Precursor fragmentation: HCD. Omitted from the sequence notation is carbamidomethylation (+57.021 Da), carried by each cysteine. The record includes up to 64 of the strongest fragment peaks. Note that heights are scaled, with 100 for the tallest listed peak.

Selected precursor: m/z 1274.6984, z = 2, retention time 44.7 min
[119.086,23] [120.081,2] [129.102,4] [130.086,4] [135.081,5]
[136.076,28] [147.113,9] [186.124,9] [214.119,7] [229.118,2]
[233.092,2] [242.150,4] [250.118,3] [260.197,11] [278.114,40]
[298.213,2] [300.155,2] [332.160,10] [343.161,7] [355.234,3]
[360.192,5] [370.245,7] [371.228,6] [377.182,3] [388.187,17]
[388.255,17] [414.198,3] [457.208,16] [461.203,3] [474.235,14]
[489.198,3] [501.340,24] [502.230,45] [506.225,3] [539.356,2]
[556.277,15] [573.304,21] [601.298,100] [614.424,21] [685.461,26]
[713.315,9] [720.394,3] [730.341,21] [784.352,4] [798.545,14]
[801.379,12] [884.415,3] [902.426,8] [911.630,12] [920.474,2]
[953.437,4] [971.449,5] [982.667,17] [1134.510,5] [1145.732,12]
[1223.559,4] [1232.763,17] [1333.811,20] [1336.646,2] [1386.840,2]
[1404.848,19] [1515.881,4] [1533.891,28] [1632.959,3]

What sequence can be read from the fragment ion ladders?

The precursor is at m/z 1274.6984, its charge is 2+, and its neutral mass is 2547.382 Da.

For the y series, read from the C-terminus and start from water plus a proton (19.018):
y1 147.113: +128.095 = K
y2 260.197: +113.084 = L/I
y3 388.255: +128.058 = Q
y4 501.340: +113.085 = L/I
y5 614.424: +113.084 = L/I
y6 685.461: +71.037 = A
y7 798.545: +113.084 = L/I
y8 911.630: +113.085 = L/I
y9 982.667: +71.037 = A
y10 1145.732: +163.065 = Y
y11 1232.763: +87.031 = S
y12 1333.811: +101.048 = T
y13 1404.848: +71.037 = A
y14 1533.891: +129.043 = E
y15 1632.959: +99.068 = V
From: last y ion; to: whole peptide (MH+); difference: 915.43 = a stretch of undetermined residues

So far the sequence reads (915.43 Da)VEATSYALLALLQLK, with masses in place of the unread parts. Mass does not tell L from I, so L stands for either.

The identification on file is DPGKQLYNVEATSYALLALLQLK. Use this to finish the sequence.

DPGKQLYN weighs 915.445, for the gap of 915.43.
The whole peptide comes to 2547.395 Da, against 2547.382 measured.

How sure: 0.90
Matched peaks:
147.11,y1 +K
260.20,y2 +L
388.26,y3 +Q
501.34,y4 +L
614.42,y5 +L
685.46,y6 +A
798.55,y7 +L
911.63,y8 +L
982.67,y9 +A
1145.73,y10 +Y
1232.76,y11 +S
1333.81,y12 +T
1404.85,y13 +A
1533.89,y14 +E
1632.96,y15 +V
129.10,y1-H2O
130.09,y1-NH3
370.25,y3-H2O
371.23,y3-NH3
1386.84,y13-H2O
1515.88,y14-H2O
298.21,int. ALL
300.16,int. VEA
343.16,int. NVE
355.23,int. LLQ
377.18,int. YNV
414.20,int. NVEA
506.23,int. YNVE
136.08,Imm-Y